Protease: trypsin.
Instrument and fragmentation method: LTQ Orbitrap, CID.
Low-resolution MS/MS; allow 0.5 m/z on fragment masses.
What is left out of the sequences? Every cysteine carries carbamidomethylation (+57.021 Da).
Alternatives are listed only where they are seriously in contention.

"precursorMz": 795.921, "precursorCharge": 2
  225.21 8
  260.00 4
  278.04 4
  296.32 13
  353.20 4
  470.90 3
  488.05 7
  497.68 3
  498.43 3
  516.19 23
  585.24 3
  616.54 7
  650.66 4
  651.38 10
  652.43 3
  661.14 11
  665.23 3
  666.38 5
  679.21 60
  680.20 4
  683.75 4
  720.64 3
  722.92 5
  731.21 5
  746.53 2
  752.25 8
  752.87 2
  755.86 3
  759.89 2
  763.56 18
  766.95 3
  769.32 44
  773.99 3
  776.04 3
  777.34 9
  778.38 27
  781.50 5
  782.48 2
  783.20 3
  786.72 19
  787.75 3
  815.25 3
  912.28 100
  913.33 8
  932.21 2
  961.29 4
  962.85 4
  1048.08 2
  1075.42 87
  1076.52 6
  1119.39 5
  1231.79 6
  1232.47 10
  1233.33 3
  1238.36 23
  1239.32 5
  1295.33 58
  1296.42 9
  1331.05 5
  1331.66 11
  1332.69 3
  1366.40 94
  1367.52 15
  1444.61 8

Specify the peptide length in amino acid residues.
It contains 15 residues.

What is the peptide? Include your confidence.
SHAGYYPNASAIVLK (very strong, 99%)

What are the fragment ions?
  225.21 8 b2
  260.00 4 y2
  278.04 4 b3-H2O
  296.32 13 b3
  353.20 4 b4
  470.90 3 n/a
  488.05 7 a5
  497.68 3 n/a
  498.43 3 n/a
  516.19 23 b5
  585.24 3 n/a
  616.54 7 n/a
  650.66 4 n/a
  651.38 10 a6
  652.43 3 n/a
  661.14 11 b6-H2O
  665.23 3 n/a
  666.38 5 n/a
  679.21 60 b6
  680.20 4 b6 iso1
  683.75 4 y13++
  720.64 3 n/a
  722.92 5 n/a
  731.21 5 n/a
  746.53 2 n/a
  752.25 8 n/a
  752.87 2 n/a
  755.86 3 n/a
  759.89 2 n/a
  763.56 18 n/a
  766.95 3 n/a
  769.32 44 n/a
  773.99 3 n/a
  776.04 3 b7
  777.34 9 n/a
  778.38 27 n/a
  781.50 5 n/a
  782.48 2 n/a
  783.20 3 n/a
  786.72 19 precursor-H2O++
  787.75 3 n/a
  815.25 3 n/a
  912.28 100 y9
  913.33 8 y9 iso1
  932.21 2 n/a
  961.29 4 b9
  962.85 4 n/a
  1048.08 2 n/a
  1075.42 87 y10
  1076.52 6 y10 iso1
  1119.39 5 b11
  1231.79 6 n/a
  1232.47 10 b12
  1233.33 3 b12 iso1
  1238.36 23 y11
  1239.32 5 y11 iso1
  1295.33 58 y12
  1296.42 9 y12 iso1
  1331.05 5 n/a
  1331.66 11 b13
  1332.69 3 b13 iso1
  1366.40 94 y13
  1367.52 15 y13 iso1
  1444.61 8 b14

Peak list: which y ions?
y2, y9, y10, y11, y12 and y13.

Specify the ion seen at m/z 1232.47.
The peak at m/z 1232.47 belongs to b12, i.e. the first 12 residues (SHAGYYPNASAI), charge 1+.